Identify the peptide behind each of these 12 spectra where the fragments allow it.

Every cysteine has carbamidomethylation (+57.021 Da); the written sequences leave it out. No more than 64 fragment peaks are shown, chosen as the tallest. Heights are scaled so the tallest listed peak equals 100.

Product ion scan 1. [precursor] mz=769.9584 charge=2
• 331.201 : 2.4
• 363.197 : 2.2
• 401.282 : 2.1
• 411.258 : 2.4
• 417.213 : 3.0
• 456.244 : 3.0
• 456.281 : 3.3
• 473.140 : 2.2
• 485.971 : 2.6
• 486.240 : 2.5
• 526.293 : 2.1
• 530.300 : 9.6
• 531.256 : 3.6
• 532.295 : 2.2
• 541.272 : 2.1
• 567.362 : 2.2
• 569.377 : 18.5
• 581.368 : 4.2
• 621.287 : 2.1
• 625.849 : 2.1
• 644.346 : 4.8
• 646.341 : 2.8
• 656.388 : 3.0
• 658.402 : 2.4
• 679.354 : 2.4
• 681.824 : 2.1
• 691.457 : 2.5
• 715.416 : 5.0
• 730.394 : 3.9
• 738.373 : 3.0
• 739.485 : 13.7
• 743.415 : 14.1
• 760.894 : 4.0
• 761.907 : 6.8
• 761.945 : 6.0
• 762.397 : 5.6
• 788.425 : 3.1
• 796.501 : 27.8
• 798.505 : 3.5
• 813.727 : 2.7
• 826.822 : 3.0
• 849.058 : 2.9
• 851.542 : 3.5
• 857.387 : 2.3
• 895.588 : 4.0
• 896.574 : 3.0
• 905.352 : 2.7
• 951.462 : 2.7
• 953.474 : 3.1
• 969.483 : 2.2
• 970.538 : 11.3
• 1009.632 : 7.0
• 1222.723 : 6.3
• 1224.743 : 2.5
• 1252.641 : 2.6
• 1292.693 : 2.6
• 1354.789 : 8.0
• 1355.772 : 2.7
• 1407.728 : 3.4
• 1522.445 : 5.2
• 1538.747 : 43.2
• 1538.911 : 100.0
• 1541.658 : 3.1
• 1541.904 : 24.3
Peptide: IAMK(+86.04)NVGGIPALLR
Match confidence: highly likely
Labelled peaks: 1538.911 parent | 796.501 y8 | 569.377 y5 | 743.415 b6 | 739.485 y7 | 970.538 b9 | 530.300 b4 | 1354.789 y12 | 1009.632 y10 | 715.416 a6 | 644.346 b5 | 895.588 y9 | 531.256 internal AMK(+86.04)N | 401.282 y3

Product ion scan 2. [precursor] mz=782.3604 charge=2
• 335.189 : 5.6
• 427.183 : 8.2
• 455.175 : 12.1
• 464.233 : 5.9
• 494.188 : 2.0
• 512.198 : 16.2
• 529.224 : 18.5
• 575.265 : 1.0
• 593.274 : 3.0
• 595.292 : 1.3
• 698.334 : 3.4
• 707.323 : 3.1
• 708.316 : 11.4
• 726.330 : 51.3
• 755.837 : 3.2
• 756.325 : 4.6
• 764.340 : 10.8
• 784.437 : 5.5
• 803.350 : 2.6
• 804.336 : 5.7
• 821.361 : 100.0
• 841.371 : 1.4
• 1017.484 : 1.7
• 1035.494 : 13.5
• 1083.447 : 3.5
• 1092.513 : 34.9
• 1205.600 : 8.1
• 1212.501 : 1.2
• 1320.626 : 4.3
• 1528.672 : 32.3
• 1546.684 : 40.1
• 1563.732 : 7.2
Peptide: QDDLGK(+86.04)GGNEESTK
Match confidence: highly likely
Labelled peaks: 821.361 y8 | 726.330 b6-NH3 | 1092.513 y10 | 529.224 b5 | 512.198 b5-NH3 | 1035.494 y9 | 455.175 b4-NH3 | 764.340 y7 | 1205.600 y11 | 464.233 y4 | 804.336 y8-NH3 | 335.189 y3 | 1320.626 y12 | 1083.447 b10-NH3 | 707.323 y6 | 593.274 y5 | 803.350 y8-H2O | 1017.484 y9-H2O | 1212.501 b11-NH3 | 575.265 y5-H2O

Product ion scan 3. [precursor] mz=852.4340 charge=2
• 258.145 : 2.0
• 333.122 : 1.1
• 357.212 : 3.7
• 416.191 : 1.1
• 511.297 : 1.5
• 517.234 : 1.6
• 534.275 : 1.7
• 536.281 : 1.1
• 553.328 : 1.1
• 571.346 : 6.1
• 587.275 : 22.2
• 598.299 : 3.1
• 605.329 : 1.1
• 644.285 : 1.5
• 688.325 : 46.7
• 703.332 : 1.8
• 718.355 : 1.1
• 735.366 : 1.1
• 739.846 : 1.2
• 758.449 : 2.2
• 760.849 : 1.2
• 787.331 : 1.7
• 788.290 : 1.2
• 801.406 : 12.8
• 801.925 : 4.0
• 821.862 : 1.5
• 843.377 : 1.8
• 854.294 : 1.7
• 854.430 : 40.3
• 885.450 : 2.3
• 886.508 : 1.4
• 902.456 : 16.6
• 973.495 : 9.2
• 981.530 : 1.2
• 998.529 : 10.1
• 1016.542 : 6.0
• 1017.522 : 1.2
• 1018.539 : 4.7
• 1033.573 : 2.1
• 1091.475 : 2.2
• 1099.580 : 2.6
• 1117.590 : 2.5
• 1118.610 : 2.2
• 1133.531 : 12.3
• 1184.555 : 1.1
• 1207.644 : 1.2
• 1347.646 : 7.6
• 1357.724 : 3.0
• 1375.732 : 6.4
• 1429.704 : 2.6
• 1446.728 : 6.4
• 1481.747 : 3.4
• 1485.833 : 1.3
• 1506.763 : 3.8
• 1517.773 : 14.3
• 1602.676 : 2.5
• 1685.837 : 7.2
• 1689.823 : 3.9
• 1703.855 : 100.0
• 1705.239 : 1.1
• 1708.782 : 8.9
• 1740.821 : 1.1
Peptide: SVAVK(+86.04)CATITPDEAR
Match confidence: highly likely
Labelled peaks: 1703.855 parent | 688.325 y6 | 587.275 y5 | 902.456 y8 | 1517.773 y13 | 801.406 y7 | 1133.531 y10 | 998.529 b9-H2O | 973.495 y9 | 1347.646 y11 | 1446.728 y12 | 571.346 b5 | 1016.542 b9 | 357.212 b4 | 1099.580 b10-H2O | 1429.704 y12-NH3 | 1117.590 b10 | 885.450 b8-H2O | 258.145 b3 | 553.328 b5-H2O | 333.122 internal CAT

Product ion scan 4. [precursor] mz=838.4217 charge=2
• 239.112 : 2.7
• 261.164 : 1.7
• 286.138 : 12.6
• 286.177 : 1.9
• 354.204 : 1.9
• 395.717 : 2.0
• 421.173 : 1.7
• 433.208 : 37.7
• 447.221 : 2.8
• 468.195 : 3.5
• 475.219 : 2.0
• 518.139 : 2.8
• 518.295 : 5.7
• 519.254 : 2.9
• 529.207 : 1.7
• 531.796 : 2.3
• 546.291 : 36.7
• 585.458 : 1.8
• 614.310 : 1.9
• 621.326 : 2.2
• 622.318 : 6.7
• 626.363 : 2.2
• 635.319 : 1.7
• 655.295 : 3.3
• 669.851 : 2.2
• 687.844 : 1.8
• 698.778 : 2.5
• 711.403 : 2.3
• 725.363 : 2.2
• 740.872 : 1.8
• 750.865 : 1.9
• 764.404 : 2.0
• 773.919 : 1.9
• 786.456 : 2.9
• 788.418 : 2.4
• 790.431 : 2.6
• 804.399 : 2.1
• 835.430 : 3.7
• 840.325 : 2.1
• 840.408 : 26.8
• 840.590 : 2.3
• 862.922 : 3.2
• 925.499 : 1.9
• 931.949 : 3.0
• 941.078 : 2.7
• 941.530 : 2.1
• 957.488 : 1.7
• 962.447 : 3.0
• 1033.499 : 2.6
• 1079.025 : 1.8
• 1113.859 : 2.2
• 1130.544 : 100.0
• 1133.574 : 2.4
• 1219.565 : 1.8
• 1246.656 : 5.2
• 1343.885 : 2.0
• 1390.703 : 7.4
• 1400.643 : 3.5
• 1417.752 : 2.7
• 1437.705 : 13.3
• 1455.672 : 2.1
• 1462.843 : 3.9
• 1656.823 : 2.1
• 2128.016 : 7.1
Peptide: DAVFIPAGWDNEKK(+86.04)
Match confidence: less likely
Lower-ranked matches: DAVFIPAGWDNEK(+86.04)K (less likely)
The peaks do not settle the modification site.
Labelled peaks, taking the likeliest candidate: 1130.544 y9 | 433.208 b4 | 546.291 b5 | 286.138 b3 | 1390.703 y11 | 622.318 y10^2 | 518.295 a5 | 962.447 y7 | 1033.499 y8 | 957.488 b9

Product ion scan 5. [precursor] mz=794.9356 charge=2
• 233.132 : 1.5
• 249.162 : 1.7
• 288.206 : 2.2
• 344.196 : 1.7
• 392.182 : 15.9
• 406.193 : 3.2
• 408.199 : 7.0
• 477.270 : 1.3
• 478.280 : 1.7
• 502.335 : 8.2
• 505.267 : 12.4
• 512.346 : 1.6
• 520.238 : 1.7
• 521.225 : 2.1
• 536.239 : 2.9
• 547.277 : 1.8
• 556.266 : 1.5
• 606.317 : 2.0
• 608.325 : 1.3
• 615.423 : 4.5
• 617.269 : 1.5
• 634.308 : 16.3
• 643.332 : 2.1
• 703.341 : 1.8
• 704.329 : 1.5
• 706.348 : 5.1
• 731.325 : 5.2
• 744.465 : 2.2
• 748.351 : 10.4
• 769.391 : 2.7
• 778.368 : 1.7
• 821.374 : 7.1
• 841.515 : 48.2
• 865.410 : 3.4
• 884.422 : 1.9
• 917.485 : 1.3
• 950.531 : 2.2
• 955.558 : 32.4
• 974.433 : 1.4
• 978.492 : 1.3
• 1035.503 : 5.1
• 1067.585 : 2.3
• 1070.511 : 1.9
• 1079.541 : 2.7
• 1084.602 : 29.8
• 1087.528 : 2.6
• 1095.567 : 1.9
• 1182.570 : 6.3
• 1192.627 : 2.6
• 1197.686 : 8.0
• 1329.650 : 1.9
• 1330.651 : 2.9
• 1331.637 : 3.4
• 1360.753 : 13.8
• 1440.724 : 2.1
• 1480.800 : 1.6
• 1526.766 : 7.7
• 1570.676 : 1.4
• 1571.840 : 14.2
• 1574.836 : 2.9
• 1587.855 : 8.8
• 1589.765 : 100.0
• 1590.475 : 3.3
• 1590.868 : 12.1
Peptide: DLYLENPEIK(+86.04)IR
Match confidence: highly likely
Labelled peaks: 841.515 y6 | 955.558 y7 | 1084.602 y8 | 634.308 b5 | 392.182 b3 | 1360.753 y10 | 505.267 b4 | 748.351 b6 | 502.335 y3 | 1197.686 y9 | 731.325 b6-NH3 | 615.423 y4 | 1087.528 b9 | 288.206 y2 | 744.465 y5 | 606.317 a5 | 1070.511 b9-NH3 | 478.280 y7^2 | 520.238 internal YLEN | 477.270 a4

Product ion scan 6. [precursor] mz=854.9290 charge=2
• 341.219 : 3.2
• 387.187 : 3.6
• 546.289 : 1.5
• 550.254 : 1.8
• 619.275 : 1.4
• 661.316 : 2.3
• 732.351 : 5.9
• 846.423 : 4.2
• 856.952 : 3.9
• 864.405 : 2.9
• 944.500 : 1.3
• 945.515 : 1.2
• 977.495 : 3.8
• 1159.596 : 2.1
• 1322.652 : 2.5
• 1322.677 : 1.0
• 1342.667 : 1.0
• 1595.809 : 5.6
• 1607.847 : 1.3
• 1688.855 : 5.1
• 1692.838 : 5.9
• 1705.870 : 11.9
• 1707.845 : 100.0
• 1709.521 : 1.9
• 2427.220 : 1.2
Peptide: DGK(+86.04)YSQVLAN(+0.98)GLDNK
Match confidence: about even
Labelled peaks: 732.351 y7 | 977.495 b8 | 387.187 b3 | 864.405 b7 | 1322.652 y12 | 661.316 y6 | 1159.596 y11 | 550.254 b4 | 546.289 y5 | 619.275 b5-H2O | 944.500 y9

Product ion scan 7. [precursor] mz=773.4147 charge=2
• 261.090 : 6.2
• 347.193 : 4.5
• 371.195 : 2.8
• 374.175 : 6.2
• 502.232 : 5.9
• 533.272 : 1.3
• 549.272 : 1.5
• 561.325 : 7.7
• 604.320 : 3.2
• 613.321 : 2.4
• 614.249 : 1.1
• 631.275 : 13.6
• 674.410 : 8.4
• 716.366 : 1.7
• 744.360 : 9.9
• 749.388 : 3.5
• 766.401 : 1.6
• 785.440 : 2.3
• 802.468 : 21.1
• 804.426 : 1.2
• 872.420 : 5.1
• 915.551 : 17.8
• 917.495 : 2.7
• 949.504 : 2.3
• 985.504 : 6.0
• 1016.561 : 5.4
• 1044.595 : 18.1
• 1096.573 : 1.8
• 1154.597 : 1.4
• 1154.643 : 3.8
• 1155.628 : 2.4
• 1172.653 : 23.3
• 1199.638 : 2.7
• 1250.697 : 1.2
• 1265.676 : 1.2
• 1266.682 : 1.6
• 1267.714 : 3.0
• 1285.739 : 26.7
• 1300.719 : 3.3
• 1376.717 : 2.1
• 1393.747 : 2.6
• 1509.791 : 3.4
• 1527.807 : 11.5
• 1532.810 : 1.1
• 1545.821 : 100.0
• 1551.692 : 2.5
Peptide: MEIQEIQLK(+86.04)EAK
Match confidence: about even
Lower-ranked matches: MELQEIQLK(+86.04)EAK (about even)
Leucine and isoleucine cannot be told apart here.
Labelled peaks, taking the likeliest candidate: 1545.821 parent | 1285.739 y10 | 1172.653 y9 | 802.468 y6 | 1044.595 y8 | 915.551 y7 | 631.275 b5 | 744.360 b6 | 674.410 y5 | 561.325 y4 | 374.175 b3 | 261.090 b2 | 985.504 b8 | 502.232 b4 | 872.420 b7 | 347.193 y3 | 1154.643 y9-H2O | 371.195 internal EIQ | 1199.638 b9 | 1155.628 y9-NH3 | 785.440 y6-NH3 | 716.366 a6 | 614.249 b5-NH3

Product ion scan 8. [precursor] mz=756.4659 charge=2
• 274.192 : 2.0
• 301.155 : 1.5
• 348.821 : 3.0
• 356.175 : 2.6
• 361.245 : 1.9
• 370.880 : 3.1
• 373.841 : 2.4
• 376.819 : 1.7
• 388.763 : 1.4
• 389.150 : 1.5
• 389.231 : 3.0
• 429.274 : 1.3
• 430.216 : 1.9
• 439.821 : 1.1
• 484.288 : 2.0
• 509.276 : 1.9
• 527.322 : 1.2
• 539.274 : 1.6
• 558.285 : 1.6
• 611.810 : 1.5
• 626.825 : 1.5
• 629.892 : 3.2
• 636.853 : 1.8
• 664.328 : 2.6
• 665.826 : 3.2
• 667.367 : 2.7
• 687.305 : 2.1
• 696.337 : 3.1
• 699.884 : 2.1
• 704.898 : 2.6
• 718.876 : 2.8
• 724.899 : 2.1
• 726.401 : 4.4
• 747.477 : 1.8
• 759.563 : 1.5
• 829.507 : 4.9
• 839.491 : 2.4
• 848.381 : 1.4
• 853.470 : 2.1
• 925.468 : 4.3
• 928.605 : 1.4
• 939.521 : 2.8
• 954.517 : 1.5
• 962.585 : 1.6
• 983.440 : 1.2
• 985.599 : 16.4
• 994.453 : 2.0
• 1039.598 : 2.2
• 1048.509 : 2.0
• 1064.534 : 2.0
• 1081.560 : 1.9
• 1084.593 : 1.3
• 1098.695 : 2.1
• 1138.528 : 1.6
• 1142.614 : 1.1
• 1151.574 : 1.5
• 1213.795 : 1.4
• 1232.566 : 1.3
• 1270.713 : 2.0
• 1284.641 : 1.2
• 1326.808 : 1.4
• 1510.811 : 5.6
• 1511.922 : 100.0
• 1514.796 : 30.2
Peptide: GKDLIGVQNLLKK(+86.04)
Match confidence: less likely
Labelled peaks: 1511.922 parent | 985.599 y8 | 829.507 y6 | 1098.695 y9 | 361.245 y2 | 301.155 b3 | 1326.808 y11 | 928.605 y7 | 527.322 b5

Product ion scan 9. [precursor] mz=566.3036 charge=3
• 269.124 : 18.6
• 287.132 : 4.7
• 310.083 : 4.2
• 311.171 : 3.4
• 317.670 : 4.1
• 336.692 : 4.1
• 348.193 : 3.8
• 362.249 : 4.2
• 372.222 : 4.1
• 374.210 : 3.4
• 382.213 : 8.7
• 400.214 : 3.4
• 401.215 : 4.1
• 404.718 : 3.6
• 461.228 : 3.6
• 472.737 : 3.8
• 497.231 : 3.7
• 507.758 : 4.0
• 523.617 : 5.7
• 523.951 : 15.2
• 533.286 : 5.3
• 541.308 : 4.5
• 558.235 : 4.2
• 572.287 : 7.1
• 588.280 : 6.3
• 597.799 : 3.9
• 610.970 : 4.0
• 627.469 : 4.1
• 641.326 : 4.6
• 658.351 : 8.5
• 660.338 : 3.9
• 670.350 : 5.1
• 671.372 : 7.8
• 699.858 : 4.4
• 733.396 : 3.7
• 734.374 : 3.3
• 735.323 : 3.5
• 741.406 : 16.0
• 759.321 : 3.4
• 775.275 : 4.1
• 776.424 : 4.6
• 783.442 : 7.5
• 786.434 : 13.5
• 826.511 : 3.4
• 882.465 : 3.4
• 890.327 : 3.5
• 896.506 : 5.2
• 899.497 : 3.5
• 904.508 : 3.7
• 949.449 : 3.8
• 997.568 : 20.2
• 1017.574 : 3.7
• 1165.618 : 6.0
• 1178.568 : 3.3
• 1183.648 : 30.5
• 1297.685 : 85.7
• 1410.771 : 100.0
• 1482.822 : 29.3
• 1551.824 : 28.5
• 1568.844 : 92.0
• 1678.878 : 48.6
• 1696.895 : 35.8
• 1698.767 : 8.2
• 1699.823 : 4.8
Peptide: GASAINWTLIHGDK(+86.04)K
Match confidence: highly likely
Labelled peaks: 1410.771 y11 | 1568.844 y13 | 1297.685 y10 | 1696.895 parent | 1183.648 y9 | 1551.824 y13-NH3 | 997.568 y8 | 269.124 b4-H2O | 741.406 y12^2 | 382.213 b5-H2O | 783.442 y6 | 1165.618 y9-H2O | 523.617 y13^3 | 533.286 y4 | 896.506 y7 | 670.350 y5 | 287.132 b4 | 776.424 y13-NH3^2 | 372.222 a5 | 401.215 internal WTL | 497.231 b6-NH3 | 400.214 b5

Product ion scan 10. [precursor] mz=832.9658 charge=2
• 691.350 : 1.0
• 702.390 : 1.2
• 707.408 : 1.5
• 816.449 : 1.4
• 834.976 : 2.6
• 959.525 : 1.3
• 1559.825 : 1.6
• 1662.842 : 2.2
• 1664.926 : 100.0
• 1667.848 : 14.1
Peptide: IK(+86.04)IEHPGLSIGDTAK
Match confidence: less likely
Labelled peaks: 1664.926 parent | 707.408 b5 | 691.350 y7

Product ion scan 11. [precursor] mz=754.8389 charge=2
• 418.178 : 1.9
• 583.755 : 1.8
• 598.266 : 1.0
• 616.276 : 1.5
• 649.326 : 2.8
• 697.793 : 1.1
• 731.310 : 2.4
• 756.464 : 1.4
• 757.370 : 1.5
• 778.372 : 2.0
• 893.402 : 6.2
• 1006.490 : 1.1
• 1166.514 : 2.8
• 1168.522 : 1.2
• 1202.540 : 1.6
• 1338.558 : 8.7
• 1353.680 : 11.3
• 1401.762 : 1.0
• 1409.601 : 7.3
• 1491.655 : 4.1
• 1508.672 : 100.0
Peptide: VAGDCLDEK(+86.04)QCK
Match confidence: highly likely
Labelled peaks: 1508.672 parent | 1338.558 y10 | 1409.601 y11 | 893.402 y6 | 649.326 y4 | 1166.514 y8 | 731.310 b7 | 778.372 y5 | 418.178 y3-NH3 | 583.755 y8^2 | 1202.540 b10 | 616.276 b6 | 1006.490 y7 | 598.266 b6-H2O

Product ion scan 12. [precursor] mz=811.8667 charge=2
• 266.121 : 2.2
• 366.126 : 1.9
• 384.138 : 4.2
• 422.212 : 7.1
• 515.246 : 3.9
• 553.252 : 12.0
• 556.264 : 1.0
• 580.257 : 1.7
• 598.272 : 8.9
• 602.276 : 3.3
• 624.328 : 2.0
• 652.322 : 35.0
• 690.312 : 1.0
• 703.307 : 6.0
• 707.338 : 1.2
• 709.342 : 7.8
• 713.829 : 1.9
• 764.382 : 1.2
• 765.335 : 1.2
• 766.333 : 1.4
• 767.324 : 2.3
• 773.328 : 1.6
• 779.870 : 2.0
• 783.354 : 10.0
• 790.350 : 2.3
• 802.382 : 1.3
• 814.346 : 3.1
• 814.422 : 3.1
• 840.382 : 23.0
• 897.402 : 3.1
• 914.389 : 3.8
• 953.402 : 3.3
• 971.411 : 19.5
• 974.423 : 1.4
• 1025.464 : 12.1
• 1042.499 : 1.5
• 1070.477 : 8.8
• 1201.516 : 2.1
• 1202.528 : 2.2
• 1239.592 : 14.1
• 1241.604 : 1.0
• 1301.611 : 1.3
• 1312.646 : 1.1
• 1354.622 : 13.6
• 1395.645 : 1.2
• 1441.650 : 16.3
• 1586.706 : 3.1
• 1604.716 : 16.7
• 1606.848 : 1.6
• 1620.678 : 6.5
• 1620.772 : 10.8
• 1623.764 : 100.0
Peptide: HQGVMVGMGQK(+86.04)DSY
Match confidence: highly likely
Labelled peaks: 652.322 b6 | 840.382 b8 | 971.411 y8 | 1441.650 b13 | 1239.592 b11 | 1354.622 b12 | 1025.464 b10 | 553.252 b5 | 783.354 y6 | 598.272 y4 | 1070.477 y9 | 709.342 b7 | 422.212 b4 | 384.138 y3 | 515.246 internal GQK(+86.04)D | 914.389 y7 | 953.402 y8-H2O | 897.402 b9 | 1202.528 y10+i | 266.121 b2 | 1201.516 y10 | 624.328 a6 | 366.126 y3-H2O | 580.257 y4-H2O | 765.335 y6-H2O

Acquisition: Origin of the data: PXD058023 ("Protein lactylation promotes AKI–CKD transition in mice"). The sample was sourced from Mus musculus. Protease used: trypsin. Instrument | timsTOF Pro. Multiply charged fragments may be listed at their singly charged m/z, since the data were charge-deconvoluted.